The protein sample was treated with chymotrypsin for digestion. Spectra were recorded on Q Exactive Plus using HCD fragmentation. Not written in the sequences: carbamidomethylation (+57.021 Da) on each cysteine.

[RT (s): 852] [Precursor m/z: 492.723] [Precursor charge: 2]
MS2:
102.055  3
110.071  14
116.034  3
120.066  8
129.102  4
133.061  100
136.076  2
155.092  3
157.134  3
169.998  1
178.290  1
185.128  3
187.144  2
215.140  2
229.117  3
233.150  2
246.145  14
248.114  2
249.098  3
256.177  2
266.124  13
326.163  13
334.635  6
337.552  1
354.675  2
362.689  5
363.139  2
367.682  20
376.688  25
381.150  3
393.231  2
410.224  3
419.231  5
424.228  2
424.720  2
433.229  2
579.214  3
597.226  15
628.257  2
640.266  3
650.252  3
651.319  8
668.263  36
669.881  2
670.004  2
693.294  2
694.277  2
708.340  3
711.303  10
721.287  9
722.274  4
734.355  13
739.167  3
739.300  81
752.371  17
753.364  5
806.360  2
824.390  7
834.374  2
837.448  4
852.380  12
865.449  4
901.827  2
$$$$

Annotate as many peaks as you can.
{"133.061": "y1", "246.145": "y2", "266.124": "b2", "381.150": "b3", "597.226": "b5", "668.263": "b6", "334.635": "b6 2+", "739.300": "b7", "852.380": "b8", "116.034": "y1-NH3", "229.117": "y2-NH3", "248.114": "b2-H2O", "249.098": "b2-NH3", "363.139": "b3-H2O", "579.214": "b5-H2O", "650.252": "b6-H2O", "721.287": "b7-H2O", "722.274": "b7-NH3", "834.374": "b8-H2O", "640.266": "a6", "711.303": "a7", "824.390": "a8", "157.134": "int(AI-CO)", "185.128": "int(AI)", "102.055": "immonium E", "110.071": "immonium H"}

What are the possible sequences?
HQDSEAAIN
Confidence in the match: 0.99

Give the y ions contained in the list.
y1 and y2.